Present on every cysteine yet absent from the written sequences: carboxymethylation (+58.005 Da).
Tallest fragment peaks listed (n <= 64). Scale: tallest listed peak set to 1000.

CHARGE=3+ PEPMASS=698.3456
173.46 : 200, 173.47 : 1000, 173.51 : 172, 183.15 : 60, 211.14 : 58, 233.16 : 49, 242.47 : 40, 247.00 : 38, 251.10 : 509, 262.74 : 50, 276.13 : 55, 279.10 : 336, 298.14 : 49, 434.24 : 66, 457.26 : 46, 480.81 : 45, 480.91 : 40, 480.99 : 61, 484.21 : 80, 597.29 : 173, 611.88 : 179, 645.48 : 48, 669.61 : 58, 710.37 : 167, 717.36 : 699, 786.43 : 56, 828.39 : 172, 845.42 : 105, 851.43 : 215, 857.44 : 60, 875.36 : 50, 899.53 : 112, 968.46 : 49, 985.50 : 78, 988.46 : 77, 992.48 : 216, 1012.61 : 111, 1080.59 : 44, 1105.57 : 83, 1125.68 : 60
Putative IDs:
1. DYIPAEGELLFQPGETWK (0.90)
Mods: none
Elemental formula: C98H141N21O30
Monoisotopic mass: 2092.0153 Da
Error: -0.2 ppm
Intensity explained: 51%
Bonds covered: 7 of 17
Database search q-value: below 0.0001
Peak assignments:
| m/z | ion |
|---|---|
| 434.24 | y3 |
| 717.36 | y6 |
| 845.42 | y7 |
| 992.48 | y8 |
| 1105.57 | y9 |
| 851.43 | y15++ |
| 279.10 | b2 |
| 988.46 | b9 |
| 828.39 | y7-NH3 |
| 251.10 | a2 |
| 183.15 | int. IP-CO |
| 211.14 | int. IP |
| 276.13 | int. FQ |
| 298.14 | int. PAE |
| 484.21 | int. PAEGE |
| 597.29 | int. PAEGEL |

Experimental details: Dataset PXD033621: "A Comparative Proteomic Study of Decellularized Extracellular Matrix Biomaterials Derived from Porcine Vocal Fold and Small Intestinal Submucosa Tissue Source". organism=Sus scrofa. The sample: material: vocal fold; treatment: decellularized. Proteins were cut into peptides with trypsin. Instrument of acquisition: Orbitrap Fusion.